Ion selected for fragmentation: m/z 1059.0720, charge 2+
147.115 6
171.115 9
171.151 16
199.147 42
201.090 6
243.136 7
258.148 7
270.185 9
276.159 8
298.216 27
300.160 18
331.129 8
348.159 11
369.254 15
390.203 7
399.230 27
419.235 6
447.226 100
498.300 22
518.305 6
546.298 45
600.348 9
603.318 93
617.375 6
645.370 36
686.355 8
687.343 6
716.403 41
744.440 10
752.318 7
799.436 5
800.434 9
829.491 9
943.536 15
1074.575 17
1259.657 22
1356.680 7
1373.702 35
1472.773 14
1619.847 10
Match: VVVAEFVNGQMNIIGVGNEK
Estimated probability: 99%
PTMs: none
Formula: C93H153N25O29S
Calculated mass: 2116.0987 Da
Cleavages seen: 17 of 19
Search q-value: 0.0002
Measured neutral mass: 2116.129 Da
What each peak is:
| m/z | ion |
|---|---|
| 147.115 | y1 |
| 276.159 | y2 |
| 390.203 | y3 |
| 447.226 | y4 |
| 546.298 | y5 |
| 603.318 | y6 |
| 716.403 | y7 |
| 829.491 | y8 |
| 943.536 | y9 |
| 1074.575 | y10 |
| 1259.657 | y12 |
| 1373.702 | y13 |
| 1472.773 | y14 |
| 1619.847 | y15 |
| 199.147 | b2 |
| 298.216 | b3 |
| 369.254 | b4 |
| 498.300 | b5 |
| 645.370 | b6 |
| 744.440 | b7 |
| 258.148 | y2-H2O |
| 1356.680 | y13-NH3 |
| 171.151 | a2 |
| 617.375 | a6 |
| 171.115 | internal-VA |
| 201.090 | internal-AE |
| 270.185 | internal-VVA |
| 300.160 | internal-VAE |
| 348.159 | internal-AEF |
| 399.230 | internal-VVAE |

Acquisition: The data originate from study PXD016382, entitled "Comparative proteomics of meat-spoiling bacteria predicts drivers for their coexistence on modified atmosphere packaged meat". Cells lysed in 8 M urea by bead beating, reduced (DTT), alkylated (chloroacetamide), trypsin digested, desalted; nanoLC C18 50 min gradient on Q Exactive HF-X, DDA, HCD, positive mode, label-free quantification. Sample details: material: bacterial cells; medium: meat simulation medium; time: exponential growth phase. Digestion: trypsin. Instrument = Q Exactive HF-X; fragmentation = HCD.